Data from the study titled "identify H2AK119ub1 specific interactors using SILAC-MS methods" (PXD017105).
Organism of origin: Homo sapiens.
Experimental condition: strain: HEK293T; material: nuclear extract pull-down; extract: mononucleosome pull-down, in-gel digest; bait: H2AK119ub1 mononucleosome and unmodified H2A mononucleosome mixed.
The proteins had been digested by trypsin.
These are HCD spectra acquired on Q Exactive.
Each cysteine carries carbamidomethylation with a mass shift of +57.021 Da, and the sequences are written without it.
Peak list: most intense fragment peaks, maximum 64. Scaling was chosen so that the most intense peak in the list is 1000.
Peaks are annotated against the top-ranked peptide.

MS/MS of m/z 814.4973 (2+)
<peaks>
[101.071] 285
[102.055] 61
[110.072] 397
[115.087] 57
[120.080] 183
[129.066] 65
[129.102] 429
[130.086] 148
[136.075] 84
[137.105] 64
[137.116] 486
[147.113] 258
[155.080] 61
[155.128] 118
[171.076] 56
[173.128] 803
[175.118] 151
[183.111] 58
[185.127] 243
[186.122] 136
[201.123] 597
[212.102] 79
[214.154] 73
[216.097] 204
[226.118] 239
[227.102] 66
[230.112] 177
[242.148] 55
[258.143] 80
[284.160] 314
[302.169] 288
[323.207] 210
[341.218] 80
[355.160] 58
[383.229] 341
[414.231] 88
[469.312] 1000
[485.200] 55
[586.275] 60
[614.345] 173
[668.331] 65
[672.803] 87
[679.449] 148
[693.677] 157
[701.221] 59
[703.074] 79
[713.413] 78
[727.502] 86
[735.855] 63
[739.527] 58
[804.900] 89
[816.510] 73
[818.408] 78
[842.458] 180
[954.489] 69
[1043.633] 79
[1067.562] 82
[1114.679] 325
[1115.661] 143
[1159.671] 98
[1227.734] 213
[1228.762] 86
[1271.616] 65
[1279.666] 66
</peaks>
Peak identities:
101.071 imm(Q)
110.072 imm(H)
129.102 y(1)-H2O
130.086 y(1)-NH3
147.113 y(1)
173.128 a(2)
183.111 b(2)-H2O
185.127 int. LA
201.123 b(2)
284.160 b(3)-H2O
302.169 b(3)
323.207 int. PPK
383.229 b(4)-H2O
469.312 y(4)
679.449 y(6)
713.413 b(7)
816.510 y(7)
1043.633 y(9)
1114.679 y(10)
1159.671 b(11)
1227.734 y(11)
Peptide call: TVTVLAQVHPIPPKK
P(correct): 0.99
Error: -1.3 ppm
Matched intensity: 59%
Source protein: ATPase family AAA domain-containing protein 5 (ATAD5, Q96QE3)
Organism: Homo sapiens
Measured neutral mass: 1626.980 Da